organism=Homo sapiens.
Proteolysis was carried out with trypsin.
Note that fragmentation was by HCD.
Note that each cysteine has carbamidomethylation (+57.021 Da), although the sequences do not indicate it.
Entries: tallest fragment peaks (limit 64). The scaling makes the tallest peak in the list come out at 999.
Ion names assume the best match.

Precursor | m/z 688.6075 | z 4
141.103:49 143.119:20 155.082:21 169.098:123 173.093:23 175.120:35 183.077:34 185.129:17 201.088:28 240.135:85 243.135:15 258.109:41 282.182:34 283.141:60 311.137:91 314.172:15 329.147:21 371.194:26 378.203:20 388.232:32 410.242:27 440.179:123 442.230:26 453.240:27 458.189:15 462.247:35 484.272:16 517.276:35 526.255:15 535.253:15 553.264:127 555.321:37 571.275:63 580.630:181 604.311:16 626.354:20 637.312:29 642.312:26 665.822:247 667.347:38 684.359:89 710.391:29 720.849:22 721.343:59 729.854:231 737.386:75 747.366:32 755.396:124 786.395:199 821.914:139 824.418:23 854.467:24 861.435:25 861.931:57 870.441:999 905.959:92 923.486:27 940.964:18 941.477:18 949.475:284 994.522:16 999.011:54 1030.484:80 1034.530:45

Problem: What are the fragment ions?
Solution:
870.441	y16++
949.475	y18++
665.822	y12++
729.854	y13++
786.395	y14++
580.630	y16+++
821.914	y15++
553.264	b6-H2O
755.396	b8
169.098	int. AP
440.179	b5-H2O
905.959	y17++
311.137	b4-H2O
684.359	b7
240.135	int. APA
1030.484	y9
737.386	b8-H2O
571.275	b6
721.343	y13-NH3++
861.931	y16-NH3++
999.011	y19++
141.103	int. AP-CO
1034.530	y20++
258.109	b3
175.120	y1
517.276	y4
183.077	b2-H2O
282.182	int. PAL
747.366	y6
388.232	y3
637.312	y11++
201.088	b2
410.242	int. PALQ
923.486	b10-H2O
371.194	int. GAEL
861.435	y16-H2O++
854.467	b9
173.093	a2
720.849	y13-H2O++
329.147	b4
155.082	int. PG
940.964	y18-NH3++
185.129	int. LA
994.522	b11-H2O
604.311	y17+++
314.172	int. AEL
243.135	int. EL
458.189	b5

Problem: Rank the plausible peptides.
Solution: EAGAELLAVSAPALQGSRPGETEENVR - 0.99

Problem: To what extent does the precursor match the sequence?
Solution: The deviation from the calculated m/z of 688.6032 is +6.3 ppm.

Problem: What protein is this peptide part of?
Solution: ATPase family gene 2 protein homolog B (AFG2B, Q9BVQ7), residues 257 to 283.

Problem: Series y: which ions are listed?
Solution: y1, y3, y4, y6, y9, y11, y12, y13, y14, y15, y16, y17, y18, y19 and y20.